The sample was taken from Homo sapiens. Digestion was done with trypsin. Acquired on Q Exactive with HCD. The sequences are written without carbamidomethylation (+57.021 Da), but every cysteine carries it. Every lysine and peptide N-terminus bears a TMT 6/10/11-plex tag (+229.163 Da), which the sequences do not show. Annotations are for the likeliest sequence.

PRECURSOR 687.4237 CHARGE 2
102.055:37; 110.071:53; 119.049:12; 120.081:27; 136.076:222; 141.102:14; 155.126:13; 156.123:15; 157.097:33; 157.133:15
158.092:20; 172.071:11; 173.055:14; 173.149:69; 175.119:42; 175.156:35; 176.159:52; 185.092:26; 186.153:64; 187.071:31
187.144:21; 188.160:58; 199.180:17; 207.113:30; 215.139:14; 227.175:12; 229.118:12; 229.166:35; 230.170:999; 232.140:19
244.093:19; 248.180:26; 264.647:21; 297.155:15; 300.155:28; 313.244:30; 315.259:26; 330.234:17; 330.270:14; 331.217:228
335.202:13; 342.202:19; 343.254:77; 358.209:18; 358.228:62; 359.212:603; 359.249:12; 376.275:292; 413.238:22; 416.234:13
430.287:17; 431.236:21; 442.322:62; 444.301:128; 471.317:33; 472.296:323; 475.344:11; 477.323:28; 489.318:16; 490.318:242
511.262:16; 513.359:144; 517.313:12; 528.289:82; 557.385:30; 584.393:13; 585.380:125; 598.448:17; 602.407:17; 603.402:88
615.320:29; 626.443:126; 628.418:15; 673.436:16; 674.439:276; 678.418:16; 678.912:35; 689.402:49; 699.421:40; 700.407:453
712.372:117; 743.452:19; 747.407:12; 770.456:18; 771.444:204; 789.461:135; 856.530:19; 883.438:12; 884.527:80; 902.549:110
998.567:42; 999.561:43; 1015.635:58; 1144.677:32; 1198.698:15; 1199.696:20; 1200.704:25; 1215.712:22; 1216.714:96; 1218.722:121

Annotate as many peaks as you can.
187.071 DA internal | 199.180 II-CO internal | 227.175 II internal | 229.118 ID internal | 230.170 whole tag | 300.155 IDA internal | 331.217 a1 | 342.202 IID internal | 359.212 b1 | 359.249 y1-NH3 | 376.275 y1 | 413.238 IIDA internal | 444.301 a2 | 472.296 b2 | 490.318 y2 | 557.385 a3 | 585.380 b3 | 603.402 y3 | 674.439 y4 | 678.418 p-H2O++ | 678.912 p-NH3++ | 700.407 b4 | 743.452 a5 | 771.444 b5 | 789.461 y5 | 856.530 a6 | 884.527 b6 | 902.549 y6 | 998.567 b7 | 1015.635 y7

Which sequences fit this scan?
1) Q[Deamidated]IIDAINK: 0.99

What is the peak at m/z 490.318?
The peak at m/z 490.318 comes from y2, that is, the last 2 residues (NK), charge 1+.

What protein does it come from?
Collagen alpha-3(VI) chain (COL6A3, P12111), residues 1701 to 1708.